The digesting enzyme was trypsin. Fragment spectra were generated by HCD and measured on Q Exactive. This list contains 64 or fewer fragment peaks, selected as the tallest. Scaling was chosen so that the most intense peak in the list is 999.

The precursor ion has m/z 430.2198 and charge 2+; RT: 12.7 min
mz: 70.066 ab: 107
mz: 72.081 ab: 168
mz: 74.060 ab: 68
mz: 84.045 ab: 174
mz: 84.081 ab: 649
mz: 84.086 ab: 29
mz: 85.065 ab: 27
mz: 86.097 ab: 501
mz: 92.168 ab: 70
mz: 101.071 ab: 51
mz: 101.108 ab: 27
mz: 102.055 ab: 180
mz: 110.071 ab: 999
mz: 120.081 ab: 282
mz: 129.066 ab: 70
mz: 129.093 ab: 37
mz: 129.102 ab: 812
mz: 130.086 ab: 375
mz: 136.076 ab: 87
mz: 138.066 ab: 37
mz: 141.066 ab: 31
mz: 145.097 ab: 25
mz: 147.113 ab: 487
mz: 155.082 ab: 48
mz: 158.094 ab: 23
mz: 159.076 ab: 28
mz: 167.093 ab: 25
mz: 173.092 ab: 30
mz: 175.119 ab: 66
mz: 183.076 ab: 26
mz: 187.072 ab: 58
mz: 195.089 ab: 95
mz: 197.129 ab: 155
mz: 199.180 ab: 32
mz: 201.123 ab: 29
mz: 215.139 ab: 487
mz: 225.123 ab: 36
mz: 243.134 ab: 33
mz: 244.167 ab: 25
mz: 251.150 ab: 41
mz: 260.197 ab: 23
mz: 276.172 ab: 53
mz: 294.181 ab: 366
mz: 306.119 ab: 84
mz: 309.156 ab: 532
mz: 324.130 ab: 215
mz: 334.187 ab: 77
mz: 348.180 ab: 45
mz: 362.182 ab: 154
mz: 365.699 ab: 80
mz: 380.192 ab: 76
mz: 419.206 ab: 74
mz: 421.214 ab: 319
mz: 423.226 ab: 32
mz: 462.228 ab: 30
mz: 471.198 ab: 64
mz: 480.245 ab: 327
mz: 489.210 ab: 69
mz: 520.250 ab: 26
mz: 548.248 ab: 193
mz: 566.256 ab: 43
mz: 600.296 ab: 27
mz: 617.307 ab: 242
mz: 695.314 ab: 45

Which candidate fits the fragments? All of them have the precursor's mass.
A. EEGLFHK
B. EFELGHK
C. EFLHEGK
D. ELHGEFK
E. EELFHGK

Answer: D
Ion matches (b and y): 2 for A, 2 for B, 2 for C, 10 for D and 2 for E.

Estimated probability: 99%
Fragment annotation:
| m/z | ion |
|---|---|
| 147.11 | y1 |
| 294.18 | y2 |
| 423.23 | y3 |
| 480.25 | y4 |
| 617.31 | y5 |
| 309.16 | y5^2 |
| 365.70 | y6^2 |
| 243.13 | b2 |
| 380.19 | b3 |
| 566.26 | b5 |
| 129.10 | y1-H2O |
| 130.09 | y1-NH3 |
| 276.17 | y2-H2O |
| 225.12 | b2-H2O |
| 362.18 | b3-H2O |
| 419.21 | b4-H2O |
| 548.25 | b5-H2O |
| 695.31 | b6-H2O |
| 102.06 | a1 |
| 215.14 | a2 |
| 421.21 | precursor-H2O^2 |
| 159.08 | internal-GE-CO |
| 167.09 | internal-HG-CO |
| 187.07 | internal-GE |
| 195.09 | internal-HG |
| 251.15 | internal-LH |
| 306.12 | internal-HGE-H2O |
| 324.13 | internal-HGE |
| 471.20 | internal-HGEF |
| 84.05 | immonium E-H2O |
| 84.08 | immonium K-NH3 |
| 86.10 | immonium L/I |
| 101.11 | immonium K |
| 110.07 | immonium H |
| 120.08 | immonium F |